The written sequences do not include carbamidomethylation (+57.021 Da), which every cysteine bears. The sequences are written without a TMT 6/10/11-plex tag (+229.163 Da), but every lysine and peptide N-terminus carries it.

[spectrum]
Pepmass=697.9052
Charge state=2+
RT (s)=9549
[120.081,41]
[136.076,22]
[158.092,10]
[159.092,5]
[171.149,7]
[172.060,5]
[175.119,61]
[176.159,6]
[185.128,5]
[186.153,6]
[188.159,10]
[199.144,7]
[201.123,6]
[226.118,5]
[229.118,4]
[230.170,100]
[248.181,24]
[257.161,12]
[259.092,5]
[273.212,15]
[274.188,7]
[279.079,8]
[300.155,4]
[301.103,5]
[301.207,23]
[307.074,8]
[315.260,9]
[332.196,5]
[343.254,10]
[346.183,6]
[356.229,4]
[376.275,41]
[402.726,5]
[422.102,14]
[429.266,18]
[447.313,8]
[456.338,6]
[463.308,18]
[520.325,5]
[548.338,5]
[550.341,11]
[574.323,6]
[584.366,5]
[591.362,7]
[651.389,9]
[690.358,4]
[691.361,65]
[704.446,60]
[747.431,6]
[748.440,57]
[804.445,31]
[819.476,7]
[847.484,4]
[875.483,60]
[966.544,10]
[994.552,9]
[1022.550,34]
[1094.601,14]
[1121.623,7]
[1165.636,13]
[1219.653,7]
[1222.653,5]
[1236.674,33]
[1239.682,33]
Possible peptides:
#1 AQFDLAFVVR, probability 0.99
Modifications: only the fixed ones; Molecular formula: C63[13C]4H104N15[15N]O16; Calculated monoisotopic mass: 1393.7921 Da; Share of listed intensity explained: 61%; Bond coverage: 9 of 9; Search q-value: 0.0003; Species: Homo sapiens; Measured neutral mass: 1393.796 Da; Residues whose order the peaks leave open: none
Marked peaks:
120.081: Imm-F
158.092: y1-NH3
171.149: internal VV-CO
175.119: y1
185.128: internal LA
199.144: internal VV
201.123: internal DL-CO
229.118: internal DL
230.170: whole tag
257.161: y2-NH3
273.212: a1
274.188: y2
300.155: internal DLA
301.207: b1
332.196: internal LAF
356.229: y3-NH3
429.266: b2
520.325: y4
548.338: a3
591.362: y5
691.361: b4
704.446: y6
804.445: b5
819.476: y7
847.484: a6
875.483: b6
966.544: y8
994.552: a7
1022.550: b7
1094.601: y9
1121.623: b8

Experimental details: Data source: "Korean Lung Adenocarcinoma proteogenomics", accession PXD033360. Organism: Homo sapiens. Conditions of this sample: material: lung tissue; clinical group: never-smoker lung adenocarcinoma without EGFR or ALK alteration; extract: tryptic peptides, high-pH reversed-phase fraction, global proteome; fraction: 10. The digest was prepared with trypsin. The instrument was Q Exactive, and the fragmentation method was HCD.